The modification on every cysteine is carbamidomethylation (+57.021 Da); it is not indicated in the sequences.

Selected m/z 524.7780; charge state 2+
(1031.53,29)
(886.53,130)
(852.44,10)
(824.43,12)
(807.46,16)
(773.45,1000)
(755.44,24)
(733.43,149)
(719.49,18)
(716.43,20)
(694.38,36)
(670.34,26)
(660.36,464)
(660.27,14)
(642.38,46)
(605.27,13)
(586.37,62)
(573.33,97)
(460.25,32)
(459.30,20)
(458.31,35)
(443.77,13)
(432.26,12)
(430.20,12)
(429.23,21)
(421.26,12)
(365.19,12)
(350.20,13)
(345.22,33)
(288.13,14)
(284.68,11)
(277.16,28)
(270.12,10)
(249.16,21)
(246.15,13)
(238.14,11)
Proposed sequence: EWFQVIAR
Confidence in the match: 0.90
Modified residues: none
Formula: C50H73N13O12
Precursor mass error: -8.3 ppm
Share of listed intensity explained: 11%
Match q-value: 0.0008
From protein: HECT-type E3 ubiquitin transferase (PDIGIT_LOCUS1525, A0A9W4XKK0)
Organism: Periconia digitata
Measured neutral mass: 1047.541 Da
Order taken from the database: E1-W2, V5-I6, A7-R8
Interpreted peaks: 246.15 = y2; 288.13 = a2; 458.31 = y4; 586.37 = y5; 733.43 = y6
Probably mixed in: YLLSLDAVR (2+), giving 277.16 = b2; 460.25 = y4; 573.33 = y5; 773.45 = y7; 886.53 = y8

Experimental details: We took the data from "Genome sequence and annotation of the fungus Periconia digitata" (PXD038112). Sample origin: Periconia digitata. The sample: strain: Y3 (CNCM I-4278); material: mycelium. Protease: trypsin. Mass spectrometer used: timsTOF Pro.